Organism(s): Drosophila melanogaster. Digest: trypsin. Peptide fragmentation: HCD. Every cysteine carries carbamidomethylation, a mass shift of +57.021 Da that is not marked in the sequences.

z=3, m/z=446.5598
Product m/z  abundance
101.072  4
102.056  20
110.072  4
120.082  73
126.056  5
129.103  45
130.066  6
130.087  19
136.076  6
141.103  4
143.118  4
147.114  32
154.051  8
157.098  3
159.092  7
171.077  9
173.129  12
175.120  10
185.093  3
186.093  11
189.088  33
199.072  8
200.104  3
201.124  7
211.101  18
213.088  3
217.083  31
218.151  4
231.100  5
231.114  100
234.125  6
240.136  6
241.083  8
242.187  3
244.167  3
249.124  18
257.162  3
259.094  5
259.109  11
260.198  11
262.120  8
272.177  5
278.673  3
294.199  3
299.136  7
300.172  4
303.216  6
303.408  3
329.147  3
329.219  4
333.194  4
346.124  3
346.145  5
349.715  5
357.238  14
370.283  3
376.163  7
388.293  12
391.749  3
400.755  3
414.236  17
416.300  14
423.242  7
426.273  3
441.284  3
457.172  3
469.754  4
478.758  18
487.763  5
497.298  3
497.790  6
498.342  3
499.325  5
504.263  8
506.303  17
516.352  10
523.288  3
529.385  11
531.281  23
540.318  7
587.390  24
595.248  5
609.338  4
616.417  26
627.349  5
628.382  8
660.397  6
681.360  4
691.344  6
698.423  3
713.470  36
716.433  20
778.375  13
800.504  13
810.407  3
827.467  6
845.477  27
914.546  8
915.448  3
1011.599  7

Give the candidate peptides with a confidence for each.
* EFSEEEAQKLK - secure

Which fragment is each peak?
101.072 is Imm-Q, 102.056 is a1, 120.082 is Imm-F, 129.103 is y1-H2O, 130.087 is y1-NH3, 147.114 is y1, 242.187 is y2-H2O, 249.124 is a2, 259.109 is b2-H2O, 260.198 is y2, 294.199 is y5^2+, 329.147 is internal EAQ, 346.124 is internal SEE, 346.145 is b3-H2O, 349.715 is y6-H2O^2+, 370.283 is y3-H2O, 388.293 is y3, 414.236 is y7-H2O^2+, 423.242 is y7^2+, 441.284 is internal AQKL, 478.758 is y8-H2O^2+, 487.763 is y8^2+, 498.342 is y4-H2O, 499.325 is y4-NH3, 516.352 is y4, 531.281 is y9^2+, 587.390 is y5, 698.423 is y6-H2O, 716.433 is y6, 827.467 is y7-H2O, 845.477 is y7

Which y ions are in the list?
y1, y2, y3, y4, y5, y6, y7, y8 and y9.

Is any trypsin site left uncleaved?
Yes, 1: after K9.

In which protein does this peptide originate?
Probable methylcrotonoyl-CoA carboxylase beta chain, mitochondrial (Mccc2, Q9V9A7), residues 511 to 521.

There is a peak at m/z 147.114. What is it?
Ion: y1. m/z: 147.114. Corresponds to the last residue (K), charge 1+.